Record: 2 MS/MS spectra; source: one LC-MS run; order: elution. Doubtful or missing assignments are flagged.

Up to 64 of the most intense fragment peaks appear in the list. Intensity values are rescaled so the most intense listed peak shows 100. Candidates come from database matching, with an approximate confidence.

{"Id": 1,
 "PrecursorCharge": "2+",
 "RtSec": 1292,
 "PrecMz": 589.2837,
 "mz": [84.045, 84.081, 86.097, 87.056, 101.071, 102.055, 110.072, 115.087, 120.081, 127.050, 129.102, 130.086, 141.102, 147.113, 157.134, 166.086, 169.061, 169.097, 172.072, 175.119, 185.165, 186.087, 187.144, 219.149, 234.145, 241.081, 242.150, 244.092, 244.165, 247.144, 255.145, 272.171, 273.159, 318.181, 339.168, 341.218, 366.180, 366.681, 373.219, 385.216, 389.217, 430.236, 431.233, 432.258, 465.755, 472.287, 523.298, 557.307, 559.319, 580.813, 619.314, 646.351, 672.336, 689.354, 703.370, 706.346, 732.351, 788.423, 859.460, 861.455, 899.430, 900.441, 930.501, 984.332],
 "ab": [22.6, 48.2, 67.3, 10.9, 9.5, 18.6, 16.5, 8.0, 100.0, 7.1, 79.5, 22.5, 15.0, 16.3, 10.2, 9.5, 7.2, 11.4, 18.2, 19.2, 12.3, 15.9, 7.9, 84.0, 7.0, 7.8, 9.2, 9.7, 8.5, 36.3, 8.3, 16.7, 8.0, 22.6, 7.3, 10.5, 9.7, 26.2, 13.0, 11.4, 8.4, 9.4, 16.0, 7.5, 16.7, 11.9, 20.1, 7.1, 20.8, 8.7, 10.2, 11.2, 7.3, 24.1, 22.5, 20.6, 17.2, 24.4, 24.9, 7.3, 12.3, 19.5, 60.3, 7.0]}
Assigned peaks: -
ID: no reliable match

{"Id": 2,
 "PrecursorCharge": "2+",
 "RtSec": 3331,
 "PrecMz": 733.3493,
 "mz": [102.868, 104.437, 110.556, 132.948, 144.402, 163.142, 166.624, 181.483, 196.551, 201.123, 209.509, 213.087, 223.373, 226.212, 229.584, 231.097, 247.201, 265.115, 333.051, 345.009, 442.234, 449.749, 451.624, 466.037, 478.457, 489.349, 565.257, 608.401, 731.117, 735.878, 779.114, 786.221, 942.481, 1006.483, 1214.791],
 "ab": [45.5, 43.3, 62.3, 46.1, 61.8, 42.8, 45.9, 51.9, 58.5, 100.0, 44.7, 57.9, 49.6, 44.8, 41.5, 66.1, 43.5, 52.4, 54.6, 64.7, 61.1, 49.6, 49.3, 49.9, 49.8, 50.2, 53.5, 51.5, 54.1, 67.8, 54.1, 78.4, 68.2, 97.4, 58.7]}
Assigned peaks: -
ID: no peptide assigned

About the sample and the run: Biological source: Sparus aurata. Sample conditions: material: liver; trial: net handling; time: 45 days. Digestion enzyme: trypsin. Instrument | Q Exactive.